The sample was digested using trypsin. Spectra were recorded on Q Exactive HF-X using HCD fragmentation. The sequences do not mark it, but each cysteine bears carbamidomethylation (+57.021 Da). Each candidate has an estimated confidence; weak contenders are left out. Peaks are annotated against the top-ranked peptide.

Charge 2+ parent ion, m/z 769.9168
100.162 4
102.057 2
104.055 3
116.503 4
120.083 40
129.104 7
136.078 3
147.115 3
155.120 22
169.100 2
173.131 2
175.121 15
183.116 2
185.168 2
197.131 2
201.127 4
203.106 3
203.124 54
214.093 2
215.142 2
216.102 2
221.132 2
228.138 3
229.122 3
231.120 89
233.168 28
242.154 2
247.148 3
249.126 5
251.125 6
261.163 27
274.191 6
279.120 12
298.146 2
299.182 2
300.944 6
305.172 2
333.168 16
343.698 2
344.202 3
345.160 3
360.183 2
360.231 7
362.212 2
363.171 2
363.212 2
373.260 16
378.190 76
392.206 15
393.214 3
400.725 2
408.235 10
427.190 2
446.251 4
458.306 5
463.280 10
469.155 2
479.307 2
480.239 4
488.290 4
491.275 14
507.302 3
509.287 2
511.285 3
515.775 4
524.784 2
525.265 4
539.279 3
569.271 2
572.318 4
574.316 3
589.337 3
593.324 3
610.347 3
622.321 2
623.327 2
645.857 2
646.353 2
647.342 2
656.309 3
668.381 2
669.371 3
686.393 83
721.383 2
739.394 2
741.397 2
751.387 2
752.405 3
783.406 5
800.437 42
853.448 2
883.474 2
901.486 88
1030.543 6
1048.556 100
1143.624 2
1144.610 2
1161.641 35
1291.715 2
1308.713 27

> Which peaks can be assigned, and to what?
175.12 y_1; 274.19 y_2; 373.26 y_3; 488.29 y_4; 589.34 y_5; 686.39 y_6; 343.70 y_6^2+; 800.44 y_7; 400.73 y_7^2+; 901.49 y_8; 1048.56 y_9; 524.78 y_9^2+; 1161.64 y_10; 1308.71 y_11; 231.12 b_2; 378.19 b_3; 491.28 b_4; 739.39 b_6; 668.38 y_6-H2O; 669.37 y_6-NH3; 783.41 y_7-NH3; 392.21 y_7-NH3^2+; 883.47 y_8-H2O; 1030.54 y_9-H2O; 515.78 y_9-H2O^2+; 1143.62 y_10-H2O; 1144.61 y_10-NH3; 572.32 y_10-H2O^2+; 645.86 y_11-H2O^2+; 646.35 y_11-NH3^2+; 721.38 b_6-H2O; 203.12 a_2; 463.28 a_4; 216.10 TN internal; 221.13 FT-CO internal; 233.17 FL-CO internal; 249.13 FT internal; 251.13 MF-CO internal; 261.16 FL internal; 279.12 MF internal; 344.20 LFT-H2O internal; 345.16 FTN-H2O internal; 362.21 LFT internal; 363.17 FTN internal; 408.24 FLF internal; 509.29 FLFT internal; 539.28 MFLF internal; 104.06 immonium M; 120.08 immonium F

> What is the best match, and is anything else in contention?
VMFLFTNPTDVVR (0.99)

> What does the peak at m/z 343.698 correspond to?
Peak m/z 343.698 -> y_6^2+: the last 6 residues (PTDVVR), charge 2+.